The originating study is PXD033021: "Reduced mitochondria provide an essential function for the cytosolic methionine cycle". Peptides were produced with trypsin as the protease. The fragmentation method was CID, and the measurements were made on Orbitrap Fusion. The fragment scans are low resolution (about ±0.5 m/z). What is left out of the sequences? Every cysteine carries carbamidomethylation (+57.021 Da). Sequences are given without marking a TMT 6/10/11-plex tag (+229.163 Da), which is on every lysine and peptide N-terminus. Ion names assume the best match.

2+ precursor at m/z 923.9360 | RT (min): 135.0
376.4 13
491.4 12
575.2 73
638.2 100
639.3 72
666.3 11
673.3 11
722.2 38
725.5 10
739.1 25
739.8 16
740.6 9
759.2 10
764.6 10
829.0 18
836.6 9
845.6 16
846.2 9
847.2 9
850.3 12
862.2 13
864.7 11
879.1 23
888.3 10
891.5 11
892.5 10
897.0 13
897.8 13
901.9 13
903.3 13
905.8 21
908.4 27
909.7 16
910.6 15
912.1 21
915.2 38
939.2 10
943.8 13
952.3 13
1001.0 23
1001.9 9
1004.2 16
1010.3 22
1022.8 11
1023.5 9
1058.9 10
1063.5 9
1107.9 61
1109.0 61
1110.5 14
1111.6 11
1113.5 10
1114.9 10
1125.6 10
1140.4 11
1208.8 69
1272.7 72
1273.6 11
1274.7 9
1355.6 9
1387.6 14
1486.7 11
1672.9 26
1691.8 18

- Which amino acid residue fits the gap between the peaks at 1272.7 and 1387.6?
  Observed 114.9, residue mass 115.0, matched to aspartate (D).

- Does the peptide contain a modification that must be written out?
  No, nothing to report.

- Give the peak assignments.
  575.2 (b3); 1272.7 (y10); 1208.8 (b8); 722.2 (b4); 915.2 (prec-H2O^2); 908.4 (b5); 1672.9 (b12); 1387.6 (y11); 1486.7 (y12); 1273.6 (y10 M+1); 1125.6 (y9); 939.2 (y8); 1355.6 (b9)

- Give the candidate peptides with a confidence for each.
  MVDFWGQDFTTDR - 99%